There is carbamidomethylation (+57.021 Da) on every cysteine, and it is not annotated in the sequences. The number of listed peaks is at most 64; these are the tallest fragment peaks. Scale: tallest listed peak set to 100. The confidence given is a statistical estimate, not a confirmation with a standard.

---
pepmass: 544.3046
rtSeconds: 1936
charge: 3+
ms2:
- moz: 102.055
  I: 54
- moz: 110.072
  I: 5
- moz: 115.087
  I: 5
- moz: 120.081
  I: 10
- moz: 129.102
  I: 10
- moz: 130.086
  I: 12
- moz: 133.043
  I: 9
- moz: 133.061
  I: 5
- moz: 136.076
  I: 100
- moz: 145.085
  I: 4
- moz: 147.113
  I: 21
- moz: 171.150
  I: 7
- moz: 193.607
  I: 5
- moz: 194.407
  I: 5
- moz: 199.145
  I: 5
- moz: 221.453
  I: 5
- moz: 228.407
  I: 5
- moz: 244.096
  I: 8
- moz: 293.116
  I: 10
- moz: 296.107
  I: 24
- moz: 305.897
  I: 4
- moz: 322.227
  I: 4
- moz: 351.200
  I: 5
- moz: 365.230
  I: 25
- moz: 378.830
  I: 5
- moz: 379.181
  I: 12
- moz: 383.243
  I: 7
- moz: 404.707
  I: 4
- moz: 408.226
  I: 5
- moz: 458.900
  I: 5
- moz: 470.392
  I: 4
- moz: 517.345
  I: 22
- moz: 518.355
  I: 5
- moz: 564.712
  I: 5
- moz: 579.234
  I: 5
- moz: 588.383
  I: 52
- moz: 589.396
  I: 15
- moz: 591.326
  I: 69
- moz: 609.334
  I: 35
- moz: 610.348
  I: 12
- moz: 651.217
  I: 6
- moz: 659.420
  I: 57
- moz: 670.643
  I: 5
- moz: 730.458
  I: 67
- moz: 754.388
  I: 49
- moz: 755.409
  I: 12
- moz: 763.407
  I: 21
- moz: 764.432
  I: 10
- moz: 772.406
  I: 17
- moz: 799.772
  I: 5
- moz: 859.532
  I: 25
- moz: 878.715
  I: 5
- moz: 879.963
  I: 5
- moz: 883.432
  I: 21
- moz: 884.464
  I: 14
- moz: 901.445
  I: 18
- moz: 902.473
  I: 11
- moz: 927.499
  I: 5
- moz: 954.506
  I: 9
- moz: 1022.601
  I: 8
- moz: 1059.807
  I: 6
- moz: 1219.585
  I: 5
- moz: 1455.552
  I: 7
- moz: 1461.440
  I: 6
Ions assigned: 147.113: y1 +K, 517.345: y4 +TRL, 588.383: y5 +A, 659.420: y6 +A, 730.458: y7 +A, 383.243: b3 +(+42.01)-RLA, 609.334: b5 +PE, 772.406: b6 +Y, 901.445: b7 +E, 129.102: y1-H2O, 130.086: y1-NH3, 365.230: b3-H2O, 591.326: b5-H2O, 754.388: b6-H2O, 883.432: b7-H2O, 293.116: internal EY, 102.055: immonium E, 136.076: immonium Y
Rank 1: (+42.01)-RLAPEYEAAATRLK [99%]
Modified residues: acetylation on the N-terminus; Monoisotopic mass: 1629.8839 Da; Explained intensity: 64%; Backbone bonds with an ion: 8 of 13; Protein: Protein disulfide-isomerase A3 (PDIA3, P30101); Residues: 62-75; Precursor neutral mass: 1629.892 Da

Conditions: Organism: Homo sapiens. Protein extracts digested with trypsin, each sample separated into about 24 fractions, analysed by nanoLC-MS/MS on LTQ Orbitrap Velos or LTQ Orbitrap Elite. For digestion, trypsin was used. The spectra were recorded with HCD fragmentation.